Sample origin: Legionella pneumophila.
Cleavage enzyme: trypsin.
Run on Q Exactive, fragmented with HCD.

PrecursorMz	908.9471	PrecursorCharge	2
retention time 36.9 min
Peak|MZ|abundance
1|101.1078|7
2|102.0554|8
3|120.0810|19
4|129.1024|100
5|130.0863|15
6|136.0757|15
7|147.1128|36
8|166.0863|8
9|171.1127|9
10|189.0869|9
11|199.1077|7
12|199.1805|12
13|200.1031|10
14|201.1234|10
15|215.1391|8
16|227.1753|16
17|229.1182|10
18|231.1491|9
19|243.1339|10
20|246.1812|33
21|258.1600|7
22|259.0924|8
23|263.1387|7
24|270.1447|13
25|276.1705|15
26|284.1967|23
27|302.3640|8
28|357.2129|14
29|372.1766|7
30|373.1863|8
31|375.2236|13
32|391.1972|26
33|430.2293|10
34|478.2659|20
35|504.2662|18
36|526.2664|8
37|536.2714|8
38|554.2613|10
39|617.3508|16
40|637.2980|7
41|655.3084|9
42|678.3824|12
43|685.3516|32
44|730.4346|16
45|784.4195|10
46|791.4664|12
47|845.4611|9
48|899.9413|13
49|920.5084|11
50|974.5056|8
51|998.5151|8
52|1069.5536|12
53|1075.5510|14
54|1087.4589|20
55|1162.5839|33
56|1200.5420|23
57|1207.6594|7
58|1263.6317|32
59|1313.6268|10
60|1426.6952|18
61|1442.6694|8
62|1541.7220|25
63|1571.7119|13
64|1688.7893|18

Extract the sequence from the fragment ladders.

The neutral mass is 1815.880 Da for the 2+ precursor at m/z 908.9471.

We read the y series from the C-terminus, starting from water plus a proton (19.018):
y1 147.1128: +128.0950 = K
y2 246.1812: +99.0684 = V
y3 375.2236: +129.0424 = E
y4 504.2662: +129.0426 = E
y5 617.3508: +113.0846 = L/I
y6 730.4346: +113.0838 = L/I
y7 845.4611: +115.0265 = D
y8 974.5056: +129.0445 = E
y9 1075.5510: +101.0454 = T
y10 1162.5839: +87.0329 = S
y11 1263.6317: +101.0478 = T
y12 1426.6952: +163.0635 = Y
y13 1541.7220: +115.0268 = D
y14 1688.7893: +147.0673 = F
Interval from the last y ion to the full peptide (MH+): 128.10 = K

b-ion ladder, read starting at the N-terminus, from a single proton (1.007):
b2 276.1705: +275.1632 = possibly F + K
b3 391.1972: +115.0267 = D
b4 554.2613: +163.0641 = Y
b5 655.3084: +101.0471 = T
b? 1087.4589: +432.1505 = residues left unassigned
b? 1200.5420: +113.0831 = L/I
b? 1313.6268: +113.0848 = L/I
b? 1442.6694: +129.0426 = E
b? 1571.7119: +129.0425 = E
Whole peptide (MH+, less water) minus the last b ion: 227.16 = possibly K + V

KFDYTSTEDILEEVK matches; calculated mass 1815.878 Da. The ladders do not distinguish L from I.

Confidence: 0.99
Annotation: 101.1078 a1, 102.0554 immonium E, 120.0810 immonium F, 129.1024 y1-H2O, 130.0863 y1-NH3, 136.0757 immonium Y, 147.1128 y1, 189.0869 internal TS, 199.1805 internal IL-CO, 201.1234 internal DI-CO, 215.1391 internal LE-CO, 227.1753 internal IL, 229.1182 internal DI, 243.1339 internal LE, 246.1812 y2, 258.1600 b2-H2O, 259.0924 internal EE, 276.1705 b2, 357.2129 y3-H2O, 372.1766 internal LEE, 373.1863 b3-H2O, 375.2236 y3, 391.1972 b3, 504.2662 y4, 526.2664 a4, 554.2613 b4, 617.3508 y5, 637.2980 b5-H2O, 655.3084 b5, 730.4346 y6, 845.4611 y7, 899.9413 p-H2O²⁺, 974.5056 y8, 1075.5510 y9, 1087.4589 b9, 1162.5839 y10, 1200.5420 b10, 1263.6317 y11, 1313.6268 b11, 1426.6952 y12, 1442.6694 b12, 1541.7220 y13, 1571.7119 b13, 1688.7893 y14